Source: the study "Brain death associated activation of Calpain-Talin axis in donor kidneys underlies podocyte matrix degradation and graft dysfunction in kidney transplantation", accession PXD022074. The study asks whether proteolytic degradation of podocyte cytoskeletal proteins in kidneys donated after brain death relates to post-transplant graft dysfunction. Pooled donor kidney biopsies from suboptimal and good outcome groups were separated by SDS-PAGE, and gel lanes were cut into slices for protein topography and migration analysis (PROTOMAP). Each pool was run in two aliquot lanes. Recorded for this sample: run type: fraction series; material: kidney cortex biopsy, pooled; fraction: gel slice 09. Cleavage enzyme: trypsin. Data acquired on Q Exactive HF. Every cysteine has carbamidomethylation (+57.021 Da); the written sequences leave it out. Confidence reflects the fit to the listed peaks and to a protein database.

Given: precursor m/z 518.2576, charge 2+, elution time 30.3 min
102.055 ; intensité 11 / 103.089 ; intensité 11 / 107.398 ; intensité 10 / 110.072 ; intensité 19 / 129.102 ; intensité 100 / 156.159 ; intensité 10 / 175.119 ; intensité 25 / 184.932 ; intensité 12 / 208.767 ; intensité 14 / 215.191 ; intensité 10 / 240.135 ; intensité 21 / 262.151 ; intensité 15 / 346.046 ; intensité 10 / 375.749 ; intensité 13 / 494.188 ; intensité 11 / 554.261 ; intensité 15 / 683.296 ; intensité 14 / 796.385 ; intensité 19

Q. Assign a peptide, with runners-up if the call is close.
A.
1. (-17.03)-QKIEYESR (prob. 99%)

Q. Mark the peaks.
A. 102.06 (imm E) | 175.12 (y1) | 240.14 (b2) | 262.15 (y2) | 554.26 (y4) | 683.30 (y5) | 796.39 (y6)

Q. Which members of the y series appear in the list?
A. y1, y2, y4, y5 and y6.